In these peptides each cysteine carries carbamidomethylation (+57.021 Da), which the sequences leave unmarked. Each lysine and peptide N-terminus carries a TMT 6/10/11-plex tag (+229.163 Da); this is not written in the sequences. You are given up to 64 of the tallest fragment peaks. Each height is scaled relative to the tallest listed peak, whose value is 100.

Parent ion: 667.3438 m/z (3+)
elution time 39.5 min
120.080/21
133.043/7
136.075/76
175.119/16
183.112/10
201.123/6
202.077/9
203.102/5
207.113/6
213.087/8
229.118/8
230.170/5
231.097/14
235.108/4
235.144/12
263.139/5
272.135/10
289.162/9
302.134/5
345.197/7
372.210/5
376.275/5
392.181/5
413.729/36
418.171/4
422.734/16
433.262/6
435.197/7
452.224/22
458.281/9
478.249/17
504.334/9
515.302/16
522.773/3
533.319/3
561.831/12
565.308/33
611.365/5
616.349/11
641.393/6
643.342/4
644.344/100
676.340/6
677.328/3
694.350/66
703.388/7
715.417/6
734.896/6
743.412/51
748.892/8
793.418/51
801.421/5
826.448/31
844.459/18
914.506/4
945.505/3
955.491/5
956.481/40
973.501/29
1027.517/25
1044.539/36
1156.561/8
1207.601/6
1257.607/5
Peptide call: DLGEVTEAYVEIYNR (confidence 99%)
PTMs: only the fixed ones; Elemental formula: C86[13C]4H139N20[15N]O30; Theoretical neutral mass: 1999.0101 Da; Precursor mass error: -0.3 ppm; Intensity explained: 80%; Backbone bonds with an ion: 14 of 14; Precursor neutral mass: 1999.010 Da
Ions assigned:
120.080/21 "?"
133.043/7 "?"
136.075/76 "imm(Y)"
175.119/16 "y1"
183.112/10 "VT-H2O internal"
201.123/6 "VT internal"
202.077/9 "?"
203.102/5 "TE-CO internal"
207.113/6 "AY-CO internal"
213.087/8 "TE-H2O internal"
229.118/8 "EV internal"
230.170/5 "tag ion"
231.097/14 "TE internal"
235.108/4 "AY internal"
235.144/12 "YV-CO internal"
263.139/5 "YV internal"
272.135/10 "y2-NH3"
289.162/9 "y2"
302.134/5 "TEA internal"
345.197/7 "b1"
372.210/5 "?"
376.275/5 "?"
392.181/5 "YVE internal"
413.729/36 "?"
418.171/4 "?"
422.734/16 "?"
433.262/6 "?"
435.197/7 "y3-NH3"
452.224/22 "y3"
458.281/9 "b2"
478.249/17 "?"
504.334/9 "?"
515.302/16 "b3"
522.773/3 "?"
533.319/3 "?"
561.831/12 "?"
565.308/33 "y4"
611.365/5 "?"
616.349/11 "a4"
641.393/6 "?"
643.342/4 "?"
644.344/100 "b4"
676.340/6 "y5-H2O"
677.328/3 "y5-NH3"
694.350/66 "y5"
703.388/7 "?"
715.417/6 "a5"
734.896/6 "?"
743.412/51 "b5"
748.892/8 "?"
793.418/51 "y6"
801.421/5 "?"
826.448/31 "b6-H2O"
844.459/18 "b6"
914.506/4 "?"
945.505/3 "a7"
955.491/5 "b7-H2O"
956.481/40 "y7"
973.501/29 "b7"
1027.517/25 "y8"
1044.539/36 "b8"
1156.561/8 "y9"
1207.601/6 "b9"
1257.607/5 "y10"

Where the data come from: Sample source (organism): Chryseobacterium sp. P567. The protease here was trypsin. Instrument used: Orbitrap Exploris 480. Fragmentation used: HCD.